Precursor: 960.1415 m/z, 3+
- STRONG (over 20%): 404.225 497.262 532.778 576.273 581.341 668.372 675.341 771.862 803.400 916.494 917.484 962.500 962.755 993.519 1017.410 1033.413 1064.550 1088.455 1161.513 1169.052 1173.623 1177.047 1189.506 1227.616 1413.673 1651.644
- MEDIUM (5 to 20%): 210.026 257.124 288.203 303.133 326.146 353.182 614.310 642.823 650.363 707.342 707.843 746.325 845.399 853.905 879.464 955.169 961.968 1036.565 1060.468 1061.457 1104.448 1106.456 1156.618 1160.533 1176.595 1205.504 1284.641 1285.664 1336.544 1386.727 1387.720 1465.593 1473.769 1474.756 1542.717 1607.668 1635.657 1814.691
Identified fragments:
257.124 b2
353.182 b3-NH3
404.225 y4
576.273 y6
675.341 y7
803.400 y8
1061.457 b9-H2O
1161.513 b10-NH3
1173.623 y12
1386.727 y14
1387.720 y14 13C
1473.769 y15
Peptide call: QQIESYDQSVQVSNVGTVLQVGDGTAR
P(correct): 0.90
Modifications: none | Mass error: -2.7 ppm | Backbone bonds with an ion: 8 of 26 | Protein match: ATP synthase subunit alpha (atpA, P27179) | Location: 15-41 | Species: Synechocystis sp. | Observed mass: 2877.403 Da | Residues the ladder does not order: I3-V12, N14-V15, G16-L19, G22-D23, G24-R27

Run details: Sampled organism(s): Synechocystis sp. PCC 6803 substr. GT-S. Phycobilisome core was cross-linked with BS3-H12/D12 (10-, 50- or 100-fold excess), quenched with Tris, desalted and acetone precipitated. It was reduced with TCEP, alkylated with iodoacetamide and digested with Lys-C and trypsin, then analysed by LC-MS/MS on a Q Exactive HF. Sample conditions: treatment: BS3 chemical cross-linking. Cleavage enzyme: trypsin. The instrument used was Q Exactive HF.